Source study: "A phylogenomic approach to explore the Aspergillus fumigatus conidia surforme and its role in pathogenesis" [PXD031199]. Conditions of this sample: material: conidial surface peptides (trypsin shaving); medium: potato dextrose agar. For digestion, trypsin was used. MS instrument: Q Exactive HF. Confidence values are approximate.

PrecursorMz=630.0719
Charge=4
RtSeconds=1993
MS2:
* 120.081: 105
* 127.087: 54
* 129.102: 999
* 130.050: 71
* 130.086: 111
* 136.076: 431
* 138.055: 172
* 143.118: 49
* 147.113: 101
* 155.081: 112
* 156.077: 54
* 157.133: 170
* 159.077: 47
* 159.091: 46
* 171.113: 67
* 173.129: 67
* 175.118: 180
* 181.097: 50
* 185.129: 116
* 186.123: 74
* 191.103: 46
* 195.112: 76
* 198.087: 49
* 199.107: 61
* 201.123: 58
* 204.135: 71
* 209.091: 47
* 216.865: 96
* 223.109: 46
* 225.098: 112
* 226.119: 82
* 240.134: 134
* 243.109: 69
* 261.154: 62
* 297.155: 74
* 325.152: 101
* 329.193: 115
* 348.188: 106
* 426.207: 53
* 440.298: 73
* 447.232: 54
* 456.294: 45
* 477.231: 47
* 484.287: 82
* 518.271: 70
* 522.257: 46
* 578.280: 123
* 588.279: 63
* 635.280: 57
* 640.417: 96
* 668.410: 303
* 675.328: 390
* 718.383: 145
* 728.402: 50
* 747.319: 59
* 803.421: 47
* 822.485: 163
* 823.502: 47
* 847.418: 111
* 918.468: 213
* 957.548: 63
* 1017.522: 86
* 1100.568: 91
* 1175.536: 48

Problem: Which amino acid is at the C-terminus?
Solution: K (lysine).

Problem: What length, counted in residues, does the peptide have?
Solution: The peptide has 24 residues.

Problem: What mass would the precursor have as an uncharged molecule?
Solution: Neutral mass: 2516.258 Da; formula: (m/z − 1.00728) × 4.

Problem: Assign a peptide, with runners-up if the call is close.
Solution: {"ALVRVEPGYDNKGGEEKPTESGGK": "99%"}

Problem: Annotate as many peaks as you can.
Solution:
mz,ion
129.102,y1-H2O
130.086,y1-NH3
136.076,Imm-Y
147.113,y1
157.133,a2
185.129,b2
186.123,y2-H2O
204.135,y2
261.154,y3
348.188,y4
440.298,b4
477.231,y5
484.287,int. VRVE
522.257,y10-H2O++
578.280,y6
588.279,y12++
640.417,a6
668.410,b6
675.328,y7
803.421,y8
822.485,b8
1100.568,b10
1175.536,y12

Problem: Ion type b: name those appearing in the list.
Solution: b2, b4, b6, b8 and b10.

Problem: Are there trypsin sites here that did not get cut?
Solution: 2, located after R4 and K12.